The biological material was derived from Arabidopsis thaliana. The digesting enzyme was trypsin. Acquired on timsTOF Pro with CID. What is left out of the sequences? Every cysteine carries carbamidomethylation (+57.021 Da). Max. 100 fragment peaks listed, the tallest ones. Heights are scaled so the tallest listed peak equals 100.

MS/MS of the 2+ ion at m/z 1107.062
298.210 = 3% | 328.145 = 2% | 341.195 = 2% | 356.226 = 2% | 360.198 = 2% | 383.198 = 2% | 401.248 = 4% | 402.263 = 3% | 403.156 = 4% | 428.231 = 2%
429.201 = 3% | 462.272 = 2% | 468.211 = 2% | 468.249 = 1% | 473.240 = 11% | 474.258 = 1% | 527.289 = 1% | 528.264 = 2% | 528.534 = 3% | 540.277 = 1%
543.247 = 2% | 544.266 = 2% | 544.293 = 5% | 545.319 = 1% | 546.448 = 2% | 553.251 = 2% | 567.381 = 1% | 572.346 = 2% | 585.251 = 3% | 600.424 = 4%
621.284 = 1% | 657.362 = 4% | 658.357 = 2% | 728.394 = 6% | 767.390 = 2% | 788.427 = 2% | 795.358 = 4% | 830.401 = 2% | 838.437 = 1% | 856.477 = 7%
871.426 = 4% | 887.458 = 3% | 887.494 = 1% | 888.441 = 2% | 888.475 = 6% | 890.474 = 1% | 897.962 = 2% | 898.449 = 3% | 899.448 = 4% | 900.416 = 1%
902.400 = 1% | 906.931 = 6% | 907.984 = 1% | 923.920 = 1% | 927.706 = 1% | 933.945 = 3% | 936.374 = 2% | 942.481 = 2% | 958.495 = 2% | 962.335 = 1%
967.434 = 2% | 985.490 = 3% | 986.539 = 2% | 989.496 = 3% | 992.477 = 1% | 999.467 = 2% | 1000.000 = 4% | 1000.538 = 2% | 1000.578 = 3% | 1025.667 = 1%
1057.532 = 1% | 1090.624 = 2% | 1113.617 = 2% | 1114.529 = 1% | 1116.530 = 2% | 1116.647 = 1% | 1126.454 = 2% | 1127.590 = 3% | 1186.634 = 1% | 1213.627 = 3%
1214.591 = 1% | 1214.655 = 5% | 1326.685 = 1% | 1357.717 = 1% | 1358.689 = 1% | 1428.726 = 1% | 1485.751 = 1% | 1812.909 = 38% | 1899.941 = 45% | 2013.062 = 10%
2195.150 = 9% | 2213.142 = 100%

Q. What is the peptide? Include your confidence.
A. VTLSPTEQEDIITELANDPK 99%

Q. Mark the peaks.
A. b4 401.248 | y4 473.240 | y5 544.266 | int PTEQE 585.251 | y6 657.362 | b7 728.394 | b8-H2O 838.437 | y8 887.458 | y16-H2O++ 897.962 | y16-NH3++ 898.449 | y16++ 906.931 | b9 985.490 | y9 1000.538 | y19++ 1057.532 | y10 1113.617 | b12 1326.685 | y12 1357.717 | y13 1485.751 | y16 1812.909 | y17 1899.941 | precursor 2213.142